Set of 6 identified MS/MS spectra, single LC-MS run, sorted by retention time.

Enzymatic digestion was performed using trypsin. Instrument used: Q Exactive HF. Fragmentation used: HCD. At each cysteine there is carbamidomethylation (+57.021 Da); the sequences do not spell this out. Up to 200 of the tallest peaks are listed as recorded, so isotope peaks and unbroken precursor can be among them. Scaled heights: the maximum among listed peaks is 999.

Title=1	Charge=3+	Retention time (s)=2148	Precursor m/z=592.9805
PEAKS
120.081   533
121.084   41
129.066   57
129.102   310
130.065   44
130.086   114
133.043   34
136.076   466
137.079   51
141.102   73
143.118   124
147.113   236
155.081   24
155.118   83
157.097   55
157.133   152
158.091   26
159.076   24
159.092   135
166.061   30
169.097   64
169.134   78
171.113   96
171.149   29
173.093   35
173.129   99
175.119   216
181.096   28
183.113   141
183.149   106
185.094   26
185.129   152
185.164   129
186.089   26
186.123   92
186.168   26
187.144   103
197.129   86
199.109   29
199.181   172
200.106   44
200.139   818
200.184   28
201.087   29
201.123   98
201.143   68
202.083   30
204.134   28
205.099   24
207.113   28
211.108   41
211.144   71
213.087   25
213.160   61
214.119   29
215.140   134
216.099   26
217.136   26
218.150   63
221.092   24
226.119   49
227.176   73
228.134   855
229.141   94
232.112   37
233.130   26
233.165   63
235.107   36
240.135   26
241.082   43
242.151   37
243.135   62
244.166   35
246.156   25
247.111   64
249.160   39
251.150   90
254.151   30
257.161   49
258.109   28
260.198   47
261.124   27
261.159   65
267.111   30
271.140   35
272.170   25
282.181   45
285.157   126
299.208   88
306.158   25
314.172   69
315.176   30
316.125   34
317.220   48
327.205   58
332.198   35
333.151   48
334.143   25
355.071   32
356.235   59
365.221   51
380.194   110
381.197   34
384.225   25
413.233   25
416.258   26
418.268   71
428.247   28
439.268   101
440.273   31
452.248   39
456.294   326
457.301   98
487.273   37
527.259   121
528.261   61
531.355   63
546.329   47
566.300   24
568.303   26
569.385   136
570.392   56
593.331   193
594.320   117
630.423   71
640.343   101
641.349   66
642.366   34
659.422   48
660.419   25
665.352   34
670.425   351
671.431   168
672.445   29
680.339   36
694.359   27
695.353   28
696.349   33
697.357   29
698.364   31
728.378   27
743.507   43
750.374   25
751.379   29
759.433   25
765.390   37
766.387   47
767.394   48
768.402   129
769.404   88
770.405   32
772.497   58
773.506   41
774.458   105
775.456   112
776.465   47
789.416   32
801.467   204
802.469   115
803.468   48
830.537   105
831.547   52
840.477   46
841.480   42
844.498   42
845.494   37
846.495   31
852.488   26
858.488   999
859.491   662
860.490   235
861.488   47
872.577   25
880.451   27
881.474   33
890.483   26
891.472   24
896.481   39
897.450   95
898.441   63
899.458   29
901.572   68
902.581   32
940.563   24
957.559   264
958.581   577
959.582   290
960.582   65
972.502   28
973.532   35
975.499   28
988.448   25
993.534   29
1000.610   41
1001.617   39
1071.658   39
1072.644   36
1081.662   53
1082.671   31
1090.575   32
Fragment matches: y(1) at 147.113; y(2) at 218.150; y(3) at 365.221; y(3)^2+ at 183.113; y(4) at 452.248; y(5) at 566.300; y(6) at 694.359; y(7) at 765.390; y(12)^2+ at 698.364; b(2) at 251.150; b(3) at 380.194; b(4) at 527.259; b(5) at 640.343; b(6) at 768.402; b(7) at 897.450; y(1)-H2O at 129.102; y(1)-NH3 at 130.086; y(2)-H2O at 200.139; y(2)-NH3 at 201.123; b(6)-NH3 at 751.379; immonium F at 120.081; immonium F 13C at 121.084; b(3) 13C at 381.197; b(4) 13C at 528.261; b(5) 13C at 641.349; y(7) 13C at 766.387; y(7) 13C2 at 767.394; b(6) 13C at 769.404; b(6) 13C2 at 770.405
Best candidate: IHEFLQELAQNSFAK with an M+2 precursor 95%
Monoisotopic mass: 1773.9050 Da
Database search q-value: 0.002

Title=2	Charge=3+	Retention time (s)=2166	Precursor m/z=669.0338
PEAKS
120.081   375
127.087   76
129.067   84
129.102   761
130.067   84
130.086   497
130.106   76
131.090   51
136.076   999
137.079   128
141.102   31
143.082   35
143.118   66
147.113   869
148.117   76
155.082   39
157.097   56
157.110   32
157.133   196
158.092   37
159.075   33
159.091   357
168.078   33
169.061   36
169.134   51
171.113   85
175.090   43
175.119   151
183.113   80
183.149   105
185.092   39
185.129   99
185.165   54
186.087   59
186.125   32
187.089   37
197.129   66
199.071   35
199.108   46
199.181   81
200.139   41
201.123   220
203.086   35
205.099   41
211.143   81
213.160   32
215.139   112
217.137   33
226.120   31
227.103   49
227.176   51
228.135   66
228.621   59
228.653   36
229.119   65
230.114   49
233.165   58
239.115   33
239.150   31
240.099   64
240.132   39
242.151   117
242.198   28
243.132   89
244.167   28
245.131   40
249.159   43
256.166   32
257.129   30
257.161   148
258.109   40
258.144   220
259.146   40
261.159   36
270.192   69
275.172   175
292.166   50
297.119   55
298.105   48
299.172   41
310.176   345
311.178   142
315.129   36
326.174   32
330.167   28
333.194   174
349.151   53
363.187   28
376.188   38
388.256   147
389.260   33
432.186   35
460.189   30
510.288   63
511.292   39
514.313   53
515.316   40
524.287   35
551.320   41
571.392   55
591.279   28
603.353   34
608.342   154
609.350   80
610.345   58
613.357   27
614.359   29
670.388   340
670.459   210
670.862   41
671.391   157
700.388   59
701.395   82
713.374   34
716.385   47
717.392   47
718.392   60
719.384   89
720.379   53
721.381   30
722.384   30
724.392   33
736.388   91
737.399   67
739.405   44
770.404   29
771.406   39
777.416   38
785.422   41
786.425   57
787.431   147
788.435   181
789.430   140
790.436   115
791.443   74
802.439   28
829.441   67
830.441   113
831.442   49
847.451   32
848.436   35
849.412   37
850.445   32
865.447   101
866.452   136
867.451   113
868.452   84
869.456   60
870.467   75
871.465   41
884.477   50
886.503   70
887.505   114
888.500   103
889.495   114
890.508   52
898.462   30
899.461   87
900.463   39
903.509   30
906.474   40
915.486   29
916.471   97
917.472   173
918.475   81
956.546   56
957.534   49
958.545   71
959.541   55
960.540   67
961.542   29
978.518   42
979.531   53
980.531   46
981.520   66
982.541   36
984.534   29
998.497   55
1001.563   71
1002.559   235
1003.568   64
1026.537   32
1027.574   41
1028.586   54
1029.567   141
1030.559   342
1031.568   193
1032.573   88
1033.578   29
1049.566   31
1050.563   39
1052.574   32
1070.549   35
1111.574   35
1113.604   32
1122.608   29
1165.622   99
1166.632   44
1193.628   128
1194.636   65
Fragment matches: y(1) at 147.113; y(2) at 275.172; y(3) at 388.256; y(4) at 551.320; y(5) at 608.342; y(6) at 736.388; y(7) at 865.447; y(8) at 978.518; y(9) at 1049.566; y(11)^2+ at 610.345; b(7) at 713.374; y(1)-H2O at 129.102; y(1)-NH3 at 130.086; y(2)-H2O at 257.161; y(2)-NH3 at 258.144; y(6)-NH3 at 719.384; b(9)-NH3 at 866.452; int(GGA) at 186.087; int(IGG) at 228.135; int(AVA) at 242.151; int(AAI) at 256.166; int(EQG-H2O) at 297.119; int(IGGA) at 299.172; int(EQG) at 315.129; int(QGY) at 349.151; immonium Y at 136.076; y(1)-H2O 13C at 130.106; y(1)-NH3 13C at 131.090; immonium Y 13C at 137.079; y(1) 13C at 148.117; y(2)-NH3 13C at 259.146; y(3) 13C at 389.260; y(5) 13C at 609.350; b(9)-NH3 13C at 867.451; b(9)-NH3 13C2 at 868.452; b(9)-NH3 13C3 at 869.456; y(9) 13C at 1050.563
Best candidate: KIDEIGGAVAAIEQGYIQK with an M+2 precursor 99%
Monoisotopic mass: 2002.0735 Da
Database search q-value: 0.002

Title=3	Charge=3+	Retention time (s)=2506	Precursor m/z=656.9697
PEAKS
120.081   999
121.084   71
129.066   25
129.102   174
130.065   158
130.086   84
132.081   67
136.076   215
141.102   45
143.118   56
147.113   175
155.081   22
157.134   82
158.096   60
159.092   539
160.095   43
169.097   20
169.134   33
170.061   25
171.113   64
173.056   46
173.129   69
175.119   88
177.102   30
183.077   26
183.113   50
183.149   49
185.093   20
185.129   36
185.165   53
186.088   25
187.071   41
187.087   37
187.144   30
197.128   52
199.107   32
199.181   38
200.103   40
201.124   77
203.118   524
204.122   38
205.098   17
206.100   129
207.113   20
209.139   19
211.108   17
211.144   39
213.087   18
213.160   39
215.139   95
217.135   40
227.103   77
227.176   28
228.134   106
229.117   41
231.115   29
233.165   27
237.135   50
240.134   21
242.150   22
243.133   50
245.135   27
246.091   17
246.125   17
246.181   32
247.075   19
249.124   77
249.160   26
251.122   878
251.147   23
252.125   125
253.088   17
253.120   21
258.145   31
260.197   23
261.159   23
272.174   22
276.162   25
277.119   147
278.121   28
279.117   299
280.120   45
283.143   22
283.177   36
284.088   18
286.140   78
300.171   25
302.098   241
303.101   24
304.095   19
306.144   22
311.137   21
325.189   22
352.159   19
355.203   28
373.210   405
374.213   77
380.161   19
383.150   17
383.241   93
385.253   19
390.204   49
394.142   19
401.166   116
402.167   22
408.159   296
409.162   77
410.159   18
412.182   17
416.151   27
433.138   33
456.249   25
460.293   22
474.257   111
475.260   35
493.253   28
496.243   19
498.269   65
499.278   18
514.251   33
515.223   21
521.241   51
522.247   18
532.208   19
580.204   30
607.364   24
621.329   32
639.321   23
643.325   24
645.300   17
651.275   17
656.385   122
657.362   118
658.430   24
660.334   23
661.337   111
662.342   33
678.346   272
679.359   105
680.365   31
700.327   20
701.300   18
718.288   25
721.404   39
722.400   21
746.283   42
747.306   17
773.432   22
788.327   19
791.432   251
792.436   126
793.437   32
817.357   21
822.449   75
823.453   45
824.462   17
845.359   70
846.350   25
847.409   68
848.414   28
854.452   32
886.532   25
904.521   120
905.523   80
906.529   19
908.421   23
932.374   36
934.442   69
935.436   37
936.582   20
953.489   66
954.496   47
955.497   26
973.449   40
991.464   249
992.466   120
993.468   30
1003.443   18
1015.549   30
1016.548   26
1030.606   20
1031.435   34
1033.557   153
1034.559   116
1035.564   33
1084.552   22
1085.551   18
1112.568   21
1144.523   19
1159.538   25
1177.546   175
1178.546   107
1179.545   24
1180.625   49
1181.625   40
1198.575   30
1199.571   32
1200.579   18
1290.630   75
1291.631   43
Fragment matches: y(1) at 147.113; y(2) at 246.181; y(3) at 383.241; y(4) at 498.269; y(5) at 661.337; y(6) at 847.409; y(7) at 934.442; y(8) at 991.464; y(9) at 1177.546; y(10) at 1290.630; b(2) at 279.117; b(3) at 394.142; b(5) at 580.204; y(1)-H2O at 129.102; y(1)-NH3 at 130.086; y(5)-H2O at 643.325; y(8)-H2O at 973.449; y(9)-H2O at 1159.538; a(2) at 251.122; int(N(+0.98)G) at 173.056; int(VL-CO) at 185.165; int(GE) at 187.071; int(EV-CO) at 201.124; int(HV-CO) at 209.139; int(EV-H2O) at 211.108; int(VL) at 213.160; int(EV) at 229.117; int(HV) at 237.135; int(MN(+0.98)) at 247.075; int(LW-CO) at 272.174; int(N(+0.98)GE-H2O) at 284.088; int(GEV) at 286.140; int(LW) at 300.171; int(N(+0.98)GE) at 302.098; int(MN(+0.98)G) at 304.095; int(DHV) at 352.159; int(N(+0.98)GEV) at 401.166; int(MN(+0.98)GE) at 433.138; int(YDHV) at 515.223; immonium F at 120.081; immonium Y at 136.076; immonium W at 159.092; immonium F 13C at 121.084; immonium W 13C at 160.095; a(2) 13C at 252.125; b(2) 13C at 280.120; int(N(+0.98)GE) 13C at 303.101; int(N(+0.98)GEV) 13C at 402.167; y(5) 13C at 662.342; y(6) 13C at 848.414; y(8) 13C at 992.466; y(8) 13C2 at 993.468; y(9) 13C at 1178.546; y(9) 13C2 at 1179.545; y(10) 13C at 1291.631
Best candidate: FMN(+0.98)GEVLWGSWYDHVK 90%
Monoisotopic mass: 1967.8876 Da
Source protein: Sulfotransferase (SULT1C, Q90WR6)
Protein's organism: Gallus gallus

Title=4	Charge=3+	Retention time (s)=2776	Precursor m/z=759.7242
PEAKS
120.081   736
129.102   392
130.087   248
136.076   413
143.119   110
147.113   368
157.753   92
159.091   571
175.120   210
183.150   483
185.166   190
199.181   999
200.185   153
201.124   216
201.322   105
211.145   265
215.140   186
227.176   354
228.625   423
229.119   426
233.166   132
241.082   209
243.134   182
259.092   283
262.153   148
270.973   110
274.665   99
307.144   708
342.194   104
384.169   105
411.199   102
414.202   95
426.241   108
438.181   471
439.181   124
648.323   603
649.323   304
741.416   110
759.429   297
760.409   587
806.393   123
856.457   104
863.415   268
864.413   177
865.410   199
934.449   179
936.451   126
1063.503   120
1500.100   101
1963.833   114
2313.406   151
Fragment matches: y(1) at 147.113; y(2) at 307.144; y(3) at 438.181; y(5) at 648.323; y(7) at 806.393; y(8) at 863.415; y(9) at 934.449; y(10) at 1063.503; b(2) at 227.176; y(1)-H2O at 129.102; y(1)-NH3 at 130.087; a(2) at 199.181; int(PI-CO) at 183.150; int(VE-CO) at 201.124; int(PI) at 211.145; int(TI) at 215.140; int(VE) at 229.119; int(EE-H2O) at 241.082; int(IE) at 243.134; int(EE) at 259.092; immonium W at 159.091; a(2) 13C at 200.185; y(3) 13C at 439.181; y(5) 13C at 649.323; y(8) 13C at 864.413; y(8) 13C2 at 865.410
Best candidate: LIWNTIEIVEEAGGTPIMCK with an M+3 precursor 98%
Monoisotopic mass: 2273.1436 Da
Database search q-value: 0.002

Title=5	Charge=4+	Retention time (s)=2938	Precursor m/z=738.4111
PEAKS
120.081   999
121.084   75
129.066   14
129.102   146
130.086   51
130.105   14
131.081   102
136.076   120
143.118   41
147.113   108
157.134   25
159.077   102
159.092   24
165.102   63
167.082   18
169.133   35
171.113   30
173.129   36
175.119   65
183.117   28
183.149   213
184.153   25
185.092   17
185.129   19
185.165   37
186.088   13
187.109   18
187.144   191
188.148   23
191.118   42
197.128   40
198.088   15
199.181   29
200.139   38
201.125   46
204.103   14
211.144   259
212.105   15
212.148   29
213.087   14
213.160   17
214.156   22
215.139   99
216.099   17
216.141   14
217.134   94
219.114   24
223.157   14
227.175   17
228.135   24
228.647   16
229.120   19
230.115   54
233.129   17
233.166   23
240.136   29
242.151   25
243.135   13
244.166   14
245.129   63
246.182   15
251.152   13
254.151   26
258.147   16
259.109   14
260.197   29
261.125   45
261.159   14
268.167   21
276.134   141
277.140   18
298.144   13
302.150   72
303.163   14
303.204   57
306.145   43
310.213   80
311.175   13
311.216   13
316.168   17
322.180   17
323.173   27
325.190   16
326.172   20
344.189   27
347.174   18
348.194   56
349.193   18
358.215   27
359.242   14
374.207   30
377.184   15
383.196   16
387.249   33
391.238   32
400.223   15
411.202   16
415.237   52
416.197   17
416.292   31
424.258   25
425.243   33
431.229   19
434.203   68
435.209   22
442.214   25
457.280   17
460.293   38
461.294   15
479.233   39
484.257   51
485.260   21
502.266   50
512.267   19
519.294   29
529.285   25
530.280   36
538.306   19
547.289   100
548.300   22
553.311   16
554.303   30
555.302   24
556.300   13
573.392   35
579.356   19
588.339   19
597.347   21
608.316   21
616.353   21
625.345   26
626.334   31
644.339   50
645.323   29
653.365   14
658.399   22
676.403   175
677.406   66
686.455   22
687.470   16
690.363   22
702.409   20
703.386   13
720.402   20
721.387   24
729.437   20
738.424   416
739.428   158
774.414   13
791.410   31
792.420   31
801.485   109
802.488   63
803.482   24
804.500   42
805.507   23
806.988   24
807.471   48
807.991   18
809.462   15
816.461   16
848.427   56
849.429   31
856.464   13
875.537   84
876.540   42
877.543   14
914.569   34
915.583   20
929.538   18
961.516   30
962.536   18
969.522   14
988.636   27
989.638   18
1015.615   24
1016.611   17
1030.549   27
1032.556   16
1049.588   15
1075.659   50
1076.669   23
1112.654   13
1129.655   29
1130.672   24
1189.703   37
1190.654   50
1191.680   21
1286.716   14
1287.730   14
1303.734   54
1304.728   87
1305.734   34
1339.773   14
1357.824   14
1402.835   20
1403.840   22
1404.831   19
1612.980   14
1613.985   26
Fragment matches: y(1) at 147.113; y(2) at 246.182; y(3) at 303.204; y(4) at 416.292; y(5) at 579.356; y(6) at 676.403; y(7) at 804.500; y(8) at 875.537; y(9) at 988.636; y(10) at 1075.659; y(11) at 1189.703; y(12) at 1303.734; y(15)^2+ at 806.988; y(21)^3+ at 720.402; b(2) at 159.077; b(3) at 306.145; b(4) at 434.203; b(5) at 547.289; b(6) at 644.339; b(7) at 791.410; b(8) at 848.427; b(9) at 961.516; y(1)-H2O at 129.102; y(1)-NH3 at 130.086; y(12)-NH3 at 1286.716; b(4)-H2O at 416.197; b(5)-H2O at 529.285; b(6)-H2O at 626.334; b(10)-H2O at 1030.549; a(2) at 131.081; a(5) at 519.294; int(GL-CO) at 143.118; int(IA-CO) at 157.134; int(GL) at 171.113; int(LS-CO) at 173.129; int(LP-CO) at 183.149; int(IA) at 185.129; int(LV-CO) at 185.165; int(AF-CO) at 191.118; int(AK) at 200.139; int(LS) at 201.125; int(LP) at 211.144; int(SAA-H2O) at 212.105; int(LV) at 213.160; int(QL-CO) at 214.156; int(PF-CO) at 217.134; int(AF) at 219.114; int(SAA) at 230.115; int(PY-CO) at 233.129; int(GLS-H2O) at 240.136; int(QL) at 242.151; int(PF) at 245.129; int(GLS) at 258.147; int(PY) at 261.125; int(FQ) at 276.134; int(PFG) at 302.150; int(PLV) at 310.213; int(AFP) at 316.168; int(AFQ) at 347.174; int(LPF) at 358.215; int(PYL) at 374.207; int(SAAF) at 377.184; int(LPFG) at 415.237; int(PLVN) at 424.258; int(PYLG) at 431.229; int(FPLV) at 457.280; int(PFGLS) at 502.266; immonium F at 120.081; immonium Y at 136.076; immonium F 13C at 121.084; y(1)-H2O 13C at 130.105; int(LP-CO) 13C at 184.153; int(LP) 13C at 212.148; int(FQ) 13C at 277.140; int(PLV) 13C at 311.216; b(4) 13C at 435.209; y(6) 13C at 677.406; b(7) 13C at 792.420; y(7) 13C at 805.507; b(8) 13C at 849.429; y(8) 13C at 876.540; y(8) 13C2 at 877.543; y(9) 13C at 989.638; y(10) 13C at 1076.669; y(12)-NH3 13C at 1287.730; y(12) 13C at 1304.728; y(12) 13C2 at 1305.734
Best candidate: SAFQLPFGLSAAFPLVNNSIAKPYLGVK with an M+1 precursor 85%; else SAFQLPFGLSAAFPLVN(+0.98)NSIAKPYLGVK 10%
Monoisotopic mass: 2948.6164 Da
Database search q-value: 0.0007

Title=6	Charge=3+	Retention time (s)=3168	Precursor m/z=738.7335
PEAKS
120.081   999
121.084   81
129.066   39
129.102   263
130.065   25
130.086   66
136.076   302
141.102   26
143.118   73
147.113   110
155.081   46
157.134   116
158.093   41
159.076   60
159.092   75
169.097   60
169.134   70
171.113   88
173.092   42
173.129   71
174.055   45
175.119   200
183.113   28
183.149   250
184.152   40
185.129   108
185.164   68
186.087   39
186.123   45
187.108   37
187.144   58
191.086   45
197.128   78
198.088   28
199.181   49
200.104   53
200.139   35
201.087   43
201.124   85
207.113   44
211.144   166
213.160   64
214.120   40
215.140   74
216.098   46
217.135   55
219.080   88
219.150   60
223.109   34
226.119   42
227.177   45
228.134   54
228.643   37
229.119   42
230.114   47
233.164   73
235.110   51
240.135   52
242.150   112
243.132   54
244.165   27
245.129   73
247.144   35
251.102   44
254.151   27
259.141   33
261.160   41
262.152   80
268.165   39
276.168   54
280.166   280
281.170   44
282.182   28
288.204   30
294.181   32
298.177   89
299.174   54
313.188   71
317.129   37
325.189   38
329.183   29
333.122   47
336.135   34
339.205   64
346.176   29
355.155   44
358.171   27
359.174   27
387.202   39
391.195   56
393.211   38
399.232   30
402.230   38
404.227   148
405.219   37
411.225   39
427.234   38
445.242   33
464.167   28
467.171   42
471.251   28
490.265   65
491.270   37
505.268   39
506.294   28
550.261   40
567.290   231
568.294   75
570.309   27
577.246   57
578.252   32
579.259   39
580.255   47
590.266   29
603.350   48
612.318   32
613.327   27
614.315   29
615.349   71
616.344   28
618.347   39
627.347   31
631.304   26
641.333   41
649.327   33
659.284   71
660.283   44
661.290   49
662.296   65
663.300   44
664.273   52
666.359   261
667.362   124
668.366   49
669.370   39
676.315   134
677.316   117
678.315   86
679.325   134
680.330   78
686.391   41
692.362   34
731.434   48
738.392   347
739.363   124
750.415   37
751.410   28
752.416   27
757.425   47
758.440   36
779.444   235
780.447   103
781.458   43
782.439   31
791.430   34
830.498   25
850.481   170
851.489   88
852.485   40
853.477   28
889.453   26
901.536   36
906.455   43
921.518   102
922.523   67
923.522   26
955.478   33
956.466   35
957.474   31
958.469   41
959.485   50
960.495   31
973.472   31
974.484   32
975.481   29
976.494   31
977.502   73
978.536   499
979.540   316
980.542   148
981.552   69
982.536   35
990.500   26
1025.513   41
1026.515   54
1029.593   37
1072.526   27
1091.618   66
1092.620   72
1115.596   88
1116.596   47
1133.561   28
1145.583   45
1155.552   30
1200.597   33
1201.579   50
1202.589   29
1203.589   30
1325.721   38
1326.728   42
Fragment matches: y(1) at 175.119; y(2) at 276.168; y(4) at 404.227; y(5) at 567.290; y(6) at 666.359; y(7) at 779.444; y(8) at 850.481; y(9) at 921.518; y(10) at 978.536; y(11) at 1091.618; y(13) at 1325.721; b(2) at 219.080; b(3) at 333.122; b(4) at 464.167; b(5) at 577.246; b(6) at 676.315; y(1)-NH3 at 158.093; y(2)-NH3 at 259.141; y(4)-NH3 at 387.202; y(5)-NH3 at 550.261; y(6)-NH3 at 649.327; b(2)-CH4SO at 155.081; b(6)-CH4SO at 612.318; b(6)-NH3 at 659.284; b(9)-H2O at 955.478; b(9)-NH3 at 956.466; a(2) at 191.086; int(GA) at 129.066; int(IG-CO) at 143.118; int(AI-CO) at 157.134; int(VP-CO) at 169.134; int(IG) at 171.113; int(AT) at 173.092; int(IS-CO) at 173.129; int(IS-H2O) at 183.113; int(PI-CO) at 183.149; int(AI) at 185.129; int(LV-CO) at 185.164; int(AN) at 186.087; int(VP) at 197.128; int(GAA) at 200.104; int(IS) at 201.124; int(SF-CO) at 207.113; int(PI) at 211.144; int(LV) at 213.160; int(GAT) at 230.114; int(FI-CO) at 233.164; int(SF) at 235.110; int(IGA) at 242.150; int(FI) at 261.160; int(PIS-H2O) at 280.166; int(PIS) at 298.177; int(IGAA) at 313.188; int(ANM) at 317.129; int(NML) at 359.174; int(PISF) at 445.242; int(PISFIG) at 615.349; immonium F at 120.081; immonium Y at 136.076; immonium F 13C at 121.084; int(PI-CO) 13C at 184.152; int(PIS-H2O) 13C at 281.170; y(5) 13C at 568.294; b(5) 13C at 578.252; b(5) 13C2 at 579.259; b(6)-NH3 13C at 660.283; b(6)-NH3 13C2 at 661.290; b(6)-NH3 13C3 at 662.296; y(6) 13C at 667.362; y(6) 13C2 at 668.366; y(6) 13C3 at 669.370; b(6) 13C at 677.316; b(6) 13C2 at 678.315; b(6) 13C3 at 679.325; y(7) 13C at 780.447; y(8) 13C at 851.489; y(9) 13C at 922.523; y(9) 13C2 at 923.522; b(9)-NH3 13C at 957.474; y(10) 13C at 979.540; y(10) 13C2 at 980.542; y(10) 13C3 at 981.552; y(11) 13C at 1092.620; y(13) 13C at 1326.728
Best candidate: M(+15.99)ANMLVPISFIGAAIVYGATR with an M+3 precursor 95%
Monoisotopic mass: 2210.1592 Da
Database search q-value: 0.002